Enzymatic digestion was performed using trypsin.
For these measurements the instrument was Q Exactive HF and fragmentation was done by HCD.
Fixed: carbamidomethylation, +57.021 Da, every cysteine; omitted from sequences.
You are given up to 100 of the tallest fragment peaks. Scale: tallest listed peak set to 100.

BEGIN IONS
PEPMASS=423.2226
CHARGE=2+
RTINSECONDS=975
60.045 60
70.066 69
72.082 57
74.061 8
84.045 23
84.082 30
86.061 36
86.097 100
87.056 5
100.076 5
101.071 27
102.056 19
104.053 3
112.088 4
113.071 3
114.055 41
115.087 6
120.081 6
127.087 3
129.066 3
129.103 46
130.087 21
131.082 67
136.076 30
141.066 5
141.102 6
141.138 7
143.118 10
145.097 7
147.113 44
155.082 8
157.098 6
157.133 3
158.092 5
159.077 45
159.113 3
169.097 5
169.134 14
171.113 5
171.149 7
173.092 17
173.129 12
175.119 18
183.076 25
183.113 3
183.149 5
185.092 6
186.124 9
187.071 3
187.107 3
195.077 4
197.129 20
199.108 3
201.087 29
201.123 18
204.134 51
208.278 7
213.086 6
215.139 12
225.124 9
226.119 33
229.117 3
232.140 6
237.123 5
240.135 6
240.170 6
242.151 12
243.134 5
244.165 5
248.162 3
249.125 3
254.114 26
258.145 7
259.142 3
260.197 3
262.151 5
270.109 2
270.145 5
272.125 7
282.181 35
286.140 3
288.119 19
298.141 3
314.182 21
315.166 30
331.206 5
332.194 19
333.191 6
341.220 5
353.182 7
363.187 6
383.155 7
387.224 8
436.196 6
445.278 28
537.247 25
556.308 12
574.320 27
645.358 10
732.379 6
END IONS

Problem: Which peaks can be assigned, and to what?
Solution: 147.113 is y1 +K; 204.134 is y2 +G; 332.194 is y3 +Q; 445.278 is y4 +L; 574.320 is y5 +E; 645.358 is y6 +A; 114.055 is b1 +[Acetyl]-A; 201.087 is b2 +S; 272.125 is b3 +A; 129.103 is y1-H2O; 130.087 is y1-NH3; 186.124 is y2-H2O; 187.107 is y2-NH3; 314.182 is y3-H2O; 315.166 is y3-NH3; 556.308 is y5-H2O; 183.076 is b2-H2O; 254.114 is b3-H2O; 383.155 is b4-H2O; 86.061 is a1; 173.092 is a2; 270.109 is int(SAE-H2O); 288.119 is int(SAE); 60.045 is S immonium; 84.045 is E-H2O immonium; 84.082 is K-NH3 immonium; 86.097 is L/I immonium; 101.071 is Q immonium; 102.056 is E immonium

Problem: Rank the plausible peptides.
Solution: [Acetyl]-ASAELQGK
Match confidence: near certain

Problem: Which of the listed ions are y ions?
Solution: y1, y2, y3, y4, y5 and y6.

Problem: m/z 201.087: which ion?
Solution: At m/z 201.087 the ion is b2, which denotes the first 2 residues (AS), charge 1+.

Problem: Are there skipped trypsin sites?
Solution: No, none.

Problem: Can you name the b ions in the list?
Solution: b1, b2 and b3.